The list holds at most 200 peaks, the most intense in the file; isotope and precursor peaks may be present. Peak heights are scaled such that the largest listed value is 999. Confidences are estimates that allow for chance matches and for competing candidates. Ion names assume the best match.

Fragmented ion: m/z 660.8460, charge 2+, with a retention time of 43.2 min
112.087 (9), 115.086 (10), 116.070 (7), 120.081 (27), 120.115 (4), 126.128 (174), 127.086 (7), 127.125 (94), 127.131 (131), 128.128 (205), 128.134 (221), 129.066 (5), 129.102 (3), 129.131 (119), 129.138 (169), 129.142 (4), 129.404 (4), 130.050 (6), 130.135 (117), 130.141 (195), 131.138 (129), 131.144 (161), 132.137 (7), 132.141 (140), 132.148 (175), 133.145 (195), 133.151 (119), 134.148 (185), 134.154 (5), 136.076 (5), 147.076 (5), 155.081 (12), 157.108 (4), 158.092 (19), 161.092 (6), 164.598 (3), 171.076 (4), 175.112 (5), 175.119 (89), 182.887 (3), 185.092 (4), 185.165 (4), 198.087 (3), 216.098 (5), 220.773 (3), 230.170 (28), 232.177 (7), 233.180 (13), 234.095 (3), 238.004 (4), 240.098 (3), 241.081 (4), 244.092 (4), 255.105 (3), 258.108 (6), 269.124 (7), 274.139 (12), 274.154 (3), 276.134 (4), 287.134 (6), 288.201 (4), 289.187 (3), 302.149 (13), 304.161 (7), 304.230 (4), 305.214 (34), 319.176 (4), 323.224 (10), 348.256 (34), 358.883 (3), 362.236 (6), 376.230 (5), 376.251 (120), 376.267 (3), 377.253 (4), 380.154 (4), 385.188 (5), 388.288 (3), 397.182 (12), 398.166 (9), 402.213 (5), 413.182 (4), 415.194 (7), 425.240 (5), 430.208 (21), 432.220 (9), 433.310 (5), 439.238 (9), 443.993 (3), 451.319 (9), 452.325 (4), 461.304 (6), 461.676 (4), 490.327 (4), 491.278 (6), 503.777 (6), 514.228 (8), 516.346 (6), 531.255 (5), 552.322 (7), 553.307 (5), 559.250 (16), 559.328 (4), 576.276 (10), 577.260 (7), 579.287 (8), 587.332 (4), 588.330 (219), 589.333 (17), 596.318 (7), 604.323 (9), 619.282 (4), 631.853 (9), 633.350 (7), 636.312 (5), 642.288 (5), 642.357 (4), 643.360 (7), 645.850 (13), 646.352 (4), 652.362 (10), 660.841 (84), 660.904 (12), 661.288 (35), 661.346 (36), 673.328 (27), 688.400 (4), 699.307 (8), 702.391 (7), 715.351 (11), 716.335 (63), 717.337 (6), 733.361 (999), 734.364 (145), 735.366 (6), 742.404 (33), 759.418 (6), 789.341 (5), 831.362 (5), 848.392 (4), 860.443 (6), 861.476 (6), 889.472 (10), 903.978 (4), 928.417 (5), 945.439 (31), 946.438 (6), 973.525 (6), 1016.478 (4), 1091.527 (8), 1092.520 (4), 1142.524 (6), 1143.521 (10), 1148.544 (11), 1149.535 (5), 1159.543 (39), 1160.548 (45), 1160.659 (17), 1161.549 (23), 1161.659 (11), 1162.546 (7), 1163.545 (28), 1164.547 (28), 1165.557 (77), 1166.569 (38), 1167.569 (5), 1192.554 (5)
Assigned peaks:
* 175.119 = y1 +R
* 304.161 = y2 +E
* 432.220 = y3 +Q
* 579.287 = y4 +F
* 636.312 = y5 +G
* 733.361 = y6 +P
* 848.392 = y7 +D
* 945.439 = y8 +P
* 376.251 = b1 +[TMTpro]-A
* 588.330 = b3 +PD
* 742.404 = b5 +PG
* 889.472 = b6 +F
* 157.108 = y1-H2O
* 158.092 = y1-NH3
* 287.134 = y2-NH3
* 415.194 = y3-NH3
* 619.282 = y5-NH3
* 715.351 = y6-H2O
* 716.335 = y6-NH3
* 831.362 = y7-NH3
* 928.417 = y8-NH3
* 348.256 = a1
* 861.476 = a6
* 660.841 = precursor++
* 127.086 = internal PG-CO
* 155.081 = internal PG
* 240.098 = internal QE-H2O
* 258.108 = internal QE
* 276.134 = internal FQ
* 302.149 = internal PGF
* 430.208 = internal PGFQ
* 514.228 = internal PDPGF
* 559.250 = internal PGFQE
* 642.288 = internal PDPGFQ
* 112.087 = imm(R-NH3)
* 120.081 = imm(F)
* 305.214 = whole tag
* 126.128 = tag reporter
* 127.125 = tag reporter
* 127.131 = tag reporter
* 128.128 = tag reporter
* 128.134 = tag reporter
* 129.131 = tag reporter
* 129.138 = tag reporter
* 129.142 = tag reporter
* 130.135 = tag reporter
* 130.141 = tag reporter
* 131.138 = tag reporter
* 131.144 = tag reporter
* 132.137 = tag reporter
* 132.141 = tag reporter
* 132.148 = tag reporter
* 133.145 = tag reporter
* 133.151 = tag reporter
* 134.148 = tag reporter
* 134.154 = tag reporter
* 377.253 = b1 iso1
* 589.333 = b3 iso1
* 661.346 = precursor++ iso1
* 717.337 = y6-NH3 iso1
* 734.364 = y6 iso1
* 735.366 = y6 iso2
* 946.438 = y8 iso1
Assignment: [TMTpro]-APDPGFQER (prob. 98%)
Formula: C52[13C]7H90N14[15N]2O18; Error: -1.5 ppm; Intensity explained: 83%; Backbone bonds with an ion: 8 of 8; Organism: Homo sapiens; Precursor neutral mass: 1319.677 Da

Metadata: Organism: Homo sapiens. Protease used: trypsin. Acquisition details: instrument Orbitrap Exploris 480, fragmentation HCD.